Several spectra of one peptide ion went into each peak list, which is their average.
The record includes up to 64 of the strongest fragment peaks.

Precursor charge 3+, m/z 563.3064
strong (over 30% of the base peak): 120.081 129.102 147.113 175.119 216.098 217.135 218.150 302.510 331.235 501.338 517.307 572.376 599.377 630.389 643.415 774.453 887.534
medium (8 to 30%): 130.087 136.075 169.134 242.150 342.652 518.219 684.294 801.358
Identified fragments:
m/z 147.113: y1
m/z 218.150: y2
m/z 331.235: y3
m/z 501.338: y5
m/z 572.376: y6
m/z 643.415: y7
m/z 774.453: y8
m/z 887.534: y9
m/z 216.098: b2
m/z 518.219: b5
m/z 801.358: b8
m/z 129.102: y1-H2O
m/z 130.087: y1-NH3
m/z 684.294: b7-H2O
m/z 242.150: internal AGL
Suggested sequence: TNTSNPSVLMAAGLLAK
Reliability: confident, 99%
Mods: none | Molecular formula: C72H126N20O24S | Intensity explained: 63% | Protein: Aconitate hydratase A (acnA, P25516) | Position in protein: 436-452

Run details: Species sampled: Escherichia coli. Peptides were fragmented with HCD.